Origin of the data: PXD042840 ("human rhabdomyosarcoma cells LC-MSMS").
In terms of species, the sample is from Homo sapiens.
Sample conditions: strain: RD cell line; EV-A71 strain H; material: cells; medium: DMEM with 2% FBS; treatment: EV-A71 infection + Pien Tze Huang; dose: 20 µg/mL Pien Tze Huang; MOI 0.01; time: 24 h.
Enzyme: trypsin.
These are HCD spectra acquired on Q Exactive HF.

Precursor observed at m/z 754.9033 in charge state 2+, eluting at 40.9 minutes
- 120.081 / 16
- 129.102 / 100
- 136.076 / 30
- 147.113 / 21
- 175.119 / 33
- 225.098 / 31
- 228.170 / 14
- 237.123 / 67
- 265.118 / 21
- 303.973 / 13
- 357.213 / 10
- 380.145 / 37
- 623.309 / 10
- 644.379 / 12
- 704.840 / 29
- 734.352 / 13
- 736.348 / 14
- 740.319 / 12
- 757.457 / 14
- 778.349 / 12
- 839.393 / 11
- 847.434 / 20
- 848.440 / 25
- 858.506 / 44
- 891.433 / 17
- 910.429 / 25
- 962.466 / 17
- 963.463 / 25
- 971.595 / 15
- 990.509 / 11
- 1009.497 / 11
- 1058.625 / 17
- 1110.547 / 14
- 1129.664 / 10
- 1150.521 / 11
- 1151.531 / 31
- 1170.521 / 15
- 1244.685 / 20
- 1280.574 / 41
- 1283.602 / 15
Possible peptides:
- TYN[+0.9840]ASITLQQQLK | 99%
Elemental formula: C66H109N17O23
Calculated monoisotopic mass: 1507.7882 Da
Precursor mass error: +2.5 ppm
Bond coverage: 8 of 12
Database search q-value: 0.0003
Protein: DNA topoisomerase 1 (TOP1, P11387)
Annotated peaks:
- 120.081 / 16 = ?
- 129.102 / 100 = y(1)-H2O+
- 136.076 / 30 = imm. Y
- 147.113 / 21 = y(1)+
- 175.119 / 33 = ?
- 225.098 / 31 = ?
- 228.170 / 14 = ?
- 237.123 / 67 = a(2)+
- 265.118 / 21 = b(2)+
- 303.973 / 13 = ?
- 357.213 / 10 = ?
- 380.145 / 37 = b(3)+
- 623.309 / 10 = ?
- 644.379 / 12 = y(5)+
- 704.840 / 29 = ?
- 734.352 / 13 = ?
- 736.348 / 14 = ?
- 740.319 / 12 = ?
- 757.457 / 14 = y(6)+
- 778.349 / 12 = ?
- 839.393 / 11 = ?
- 847.434 / 20 = ?
- 848.440 / 25 = ?
- 858.506 / 44 = y(7)+
- 891.433 / 17 = ?
- 910.429 / 25 = ?
- 962.466 / 17 = ?
- 963.463 / 25 = ?
- 971.595 / 15 = y(8)+
- 990.509 / 11 = ?
- 1009.497 / 11 = ?
- 1058.625 / 17 = y(9)+
- 1110.547 / 14 = ?
- 1129.664 / 10 = y(10)+
- 1150.521 / 11 = ?
- 1151.531 / 31 = ?
- 1170.521 / 15 = ?
- 1244.685 / 20 = y(11)+
- 1280.574 / 41 = ?
- 1283.602 / 15 = ?